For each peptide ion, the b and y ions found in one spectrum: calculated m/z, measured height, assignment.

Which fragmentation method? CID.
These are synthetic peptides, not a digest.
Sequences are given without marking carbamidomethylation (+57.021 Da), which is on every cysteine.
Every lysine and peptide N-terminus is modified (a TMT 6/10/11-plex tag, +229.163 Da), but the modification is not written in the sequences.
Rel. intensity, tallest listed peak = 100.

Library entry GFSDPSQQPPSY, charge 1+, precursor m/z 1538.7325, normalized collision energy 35
463.2187 [4] = y4
521.2921 [2] = b3
636.3190 [56] = b4
820.4039 [3] = b6
903.4207 [11] = y8
948.4624 [17] = b7
1076.5210 [100] = b8
1173.5737 [5] = b9
1357.6586 [11] = b11

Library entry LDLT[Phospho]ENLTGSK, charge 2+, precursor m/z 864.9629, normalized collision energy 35
343.2543 [32] = b1
376.2757 [100] = y1
424.7556 [1] = y6^2
458.2812 [64] = b2
463.3078 [16] = y2
489.2769 [28] = y7^2
520.3292 [29] = y3
571.3653 [76] = b3
579.7839 [4] = y8^2
621.3769 [50] = y4
636.3259 [31] = y9^2
693.8394 [33] = y10^2
734.4610 [26] = y5
752.3793 [18] = b4
848.5039 [82] = y6
881.4219 [9] = b5
977.5465 [85] = y7
995.4648 [15] = b6
1108.5488 [17] = b7
1158.5605 [23] = y8
1209.5966 [5] = b8
1266.6180 [4] = b9
1271.6445 [15] = y9
1353.6500 [26] = b10
1386.6715 [8] = y10

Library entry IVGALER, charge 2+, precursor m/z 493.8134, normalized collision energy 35
175.1190 [46] = y1
304.1616 [3] = y2
343.2543 [28] = b1
417.2456 [2] = y3
442.3227 [17] = b2
488.2827 [18] = y4
499.3441 [5] = b3
545.3042 [20] = y5
570.3813 [33] = b4
644.3726 [48] = y6
683.4653 [40] = b5
812.5079 [100] = b6

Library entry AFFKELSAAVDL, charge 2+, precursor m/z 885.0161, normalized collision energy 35
301.2073 [1] = b1
448.2757 [1] = b2
595.3442 [1] = b3
597.8680 [9] = b6^2
641.3840 [17] = b7^2
661.3819 [2] = y10^2
676.9026 [31] = b8^2
712.4211 [79] = b9^2
761.9553 [49] = b10^2
819.4688 [100] = b11^2
952.6021 [2] = b4
1081.6447 [3] = b5
1174.6881 [1] = y9
1194.7288 [4] = b6
1281.7607 [2] = b7
1321.7565 [2] = y10
1352.7979 [1] = b8
1423.8350 [1] = b9
1468.8250 [2] = y11

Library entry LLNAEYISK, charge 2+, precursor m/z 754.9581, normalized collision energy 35
343.2543 [75] = b1
376.2757 [35] = y1
456.3383 [57] = b2
463.3078 [92] = y2
570.3813 [68] = b3
576.3918 [50] = y3
641.4184 [44] = b4
739.4551 [88] = y4
770.4610 [73] = b5
868.4977 [59] = y5
933.5243 [66] = b6
939.5349 [58] = y6
1046.6084 [64] = b7
1053.5778 [100] = y7
1133.6404 [25] = b8
1166.6619 [95] = y8